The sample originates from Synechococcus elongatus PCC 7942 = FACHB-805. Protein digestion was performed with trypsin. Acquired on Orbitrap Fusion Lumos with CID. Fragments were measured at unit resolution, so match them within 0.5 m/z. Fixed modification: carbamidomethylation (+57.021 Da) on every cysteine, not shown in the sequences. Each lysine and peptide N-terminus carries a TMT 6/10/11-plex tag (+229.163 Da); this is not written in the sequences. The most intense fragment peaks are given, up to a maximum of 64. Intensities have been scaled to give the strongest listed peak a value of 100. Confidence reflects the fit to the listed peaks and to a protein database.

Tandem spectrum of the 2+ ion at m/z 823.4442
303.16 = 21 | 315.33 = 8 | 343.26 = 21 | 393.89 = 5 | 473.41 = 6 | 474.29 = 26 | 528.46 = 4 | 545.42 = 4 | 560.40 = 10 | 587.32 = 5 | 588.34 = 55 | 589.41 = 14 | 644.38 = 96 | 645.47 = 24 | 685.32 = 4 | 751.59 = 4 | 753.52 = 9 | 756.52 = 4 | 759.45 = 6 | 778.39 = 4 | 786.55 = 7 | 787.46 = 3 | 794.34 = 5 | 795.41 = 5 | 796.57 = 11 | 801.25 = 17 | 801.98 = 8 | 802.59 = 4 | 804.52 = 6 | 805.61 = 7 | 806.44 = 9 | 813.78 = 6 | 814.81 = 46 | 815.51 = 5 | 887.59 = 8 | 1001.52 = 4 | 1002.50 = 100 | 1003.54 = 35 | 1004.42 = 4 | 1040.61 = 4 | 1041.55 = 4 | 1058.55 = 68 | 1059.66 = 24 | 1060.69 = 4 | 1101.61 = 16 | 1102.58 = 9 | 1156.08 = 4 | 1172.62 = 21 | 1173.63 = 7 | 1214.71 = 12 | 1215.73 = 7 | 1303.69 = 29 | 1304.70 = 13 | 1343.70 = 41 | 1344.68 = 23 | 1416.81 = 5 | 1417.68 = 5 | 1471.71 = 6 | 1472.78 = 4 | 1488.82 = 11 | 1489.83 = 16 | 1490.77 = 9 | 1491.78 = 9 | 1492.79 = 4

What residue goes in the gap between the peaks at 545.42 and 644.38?
The difference is 98.96, which corresponds to valine (V), residue mass 99.07.

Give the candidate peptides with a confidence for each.
LMNPTTDVLEQR
Match probability: 99%
Lower-ranked matches: -

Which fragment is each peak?
1002.50 -> b7, 644.38 -> y5, 1058.55 -> y9, 588.34 -> b3, 814.81 -> prec-H2O++, 1343.70 -> b10, 1003.54 -> b7 iso1, 1303.69 -> y11, 474.29 -> b2, 1059.66 -> y9 iso1, 645.47 -> y5 iso1, 1344.68 -> b10 iso1, 343.26 -> b1, 303.16 -> y2, 1172.62 -> y10, 1101.61 -> b8, 589.41 -> b3 iso1, 1304.70 -> y11 iso1, 1214.71 -> b9, 560.40 -> a3, 1102.58 -> b8 iso1, 315.33 -> a1, 887.59 -> b6, 786.55 -> b5, 1173.63 -> y10 iso1, 1215.73 -> b9 iso1, 759.45 -> y6, 1471.71 -> b11, 1472.78 -> b11 iso1, 1041.55 -> y9-NH3, 1040.61 -> y9-H2O, 685.32 -> b4, 545.42 -> y4, 787.46 -> b5 iso1

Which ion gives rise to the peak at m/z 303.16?
Peak at m/z 303.16, assigned y2: the last 2 residues (QR), charge 1+.

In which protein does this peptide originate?
O-acetylhomoserine/O-acetylserine sulfhydrylase (Synpcc7942_0370, Q31RB7), residues 57 to 68.